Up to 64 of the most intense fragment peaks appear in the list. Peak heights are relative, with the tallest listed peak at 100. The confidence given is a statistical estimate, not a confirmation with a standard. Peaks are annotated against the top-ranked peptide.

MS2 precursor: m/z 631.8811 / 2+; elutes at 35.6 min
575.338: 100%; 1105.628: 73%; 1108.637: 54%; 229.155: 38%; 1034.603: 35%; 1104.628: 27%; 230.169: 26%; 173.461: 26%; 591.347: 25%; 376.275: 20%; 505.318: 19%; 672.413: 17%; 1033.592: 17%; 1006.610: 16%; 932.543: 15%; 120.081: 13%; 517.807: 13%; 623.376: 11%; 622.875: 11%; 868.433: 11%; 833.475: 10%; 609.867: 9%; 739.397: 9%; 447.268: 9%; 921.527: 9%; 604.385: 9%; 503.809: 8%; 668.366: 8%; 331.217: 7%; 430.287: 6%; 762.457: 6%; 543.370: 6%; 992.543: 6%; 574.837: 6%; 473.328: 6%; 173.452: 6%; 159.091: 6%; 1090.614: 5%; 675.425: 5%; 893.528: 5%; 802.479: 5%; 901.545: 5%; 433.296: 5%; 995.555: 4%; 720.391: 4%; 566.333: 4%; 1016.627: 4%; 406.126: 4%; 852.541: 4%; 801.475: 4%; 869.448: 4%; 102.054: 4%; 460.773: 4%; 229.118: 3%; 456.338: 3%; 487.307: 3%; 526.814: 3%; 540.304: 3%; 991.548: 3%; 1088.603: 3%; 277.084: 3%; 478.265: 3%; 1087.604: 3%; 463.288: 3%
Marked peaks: nothing assigned
Candidate peptides: unidentified
Neutral mass: 1261.748 Da

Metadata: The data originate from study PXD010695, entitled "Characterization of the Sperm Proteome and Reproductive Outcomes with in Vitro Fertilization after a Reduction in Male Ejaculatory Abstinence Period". The sample was taken from Homo sapiens. Experimental condition: material: sperm from semen; clinical group: normal. For digestion, trypsin was used. Spectra were recorded on Orbitrap Fusion using HCD fragmentation.